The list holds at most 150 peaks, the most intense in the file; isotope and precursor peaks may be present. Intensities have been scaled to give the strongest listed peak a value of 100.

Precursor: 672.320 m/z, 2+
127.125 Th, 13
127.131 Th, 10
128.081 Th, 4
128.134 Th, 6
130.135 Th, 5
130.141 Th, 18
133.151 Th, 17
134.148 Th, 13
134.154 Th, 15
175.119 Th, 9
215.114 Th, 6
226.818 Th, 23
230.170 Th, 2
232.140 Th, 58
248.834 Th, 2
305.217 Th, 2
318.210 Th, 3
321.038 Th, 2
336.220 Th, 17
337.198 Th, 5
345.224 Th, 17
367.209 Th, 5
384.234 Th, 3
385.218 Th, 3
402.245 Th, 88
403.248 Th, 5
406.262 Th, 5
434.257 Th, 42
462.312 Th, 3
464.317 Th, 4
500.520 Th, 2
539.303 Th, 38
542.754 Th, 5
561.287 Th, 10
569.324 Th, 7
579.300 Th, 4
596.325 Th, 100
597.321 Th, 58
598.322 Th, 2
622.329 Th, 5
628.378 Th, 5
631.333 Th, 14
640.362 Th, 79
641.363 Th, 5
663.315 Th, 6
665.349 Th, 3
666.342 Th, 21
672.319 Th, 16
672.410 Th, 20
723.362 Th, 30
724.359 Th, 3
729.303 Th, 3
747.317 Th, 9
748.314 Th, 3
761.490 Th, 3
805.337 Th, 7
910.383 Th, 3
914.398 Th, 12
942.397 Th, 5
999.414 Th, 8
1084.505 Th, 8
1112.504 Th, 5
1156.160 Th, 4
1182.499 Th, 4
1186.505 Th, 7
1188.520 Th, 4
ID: [+304.2071]-EYC[+47.9847]GHGIGR, 90%
Chemical formula: C49[13C]7H87N15[15N]2O19S; Calculated mass: 1342.6260 Da; Cleavages seen: 8 of 8; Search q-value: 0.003
Annotated peaks:
mz,ion
596.33,y6
402.25,y4
232.14,y2
597.32,b2
434.26,b1
539.30,y5
130.14,reporter
133.15,reporter
345.22,y3
672.32,p^2+
134.15,reporter
127.13,reporter
134.15,reporter
914.40,a5
127.13,reporter
747.32,y7
175.12,y1
999.41,b6
1084.51,a7
805.34,b4
569.32,a2
128.13,reporter
215.11,y2-NH3
663.32,p-H2O^2+
1112.50,b7
406.26,a1
130.14,reporter
942.40,b5
403.25,y4 M+1
748.31,y7 M+1
910.38,y8
385.22,y4-NH3
384.23,y4-H2O
598.32,b2 M+1

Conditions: The digest was prepared with trypsin. Spectrometer: Orbitrap Fusion Lumos.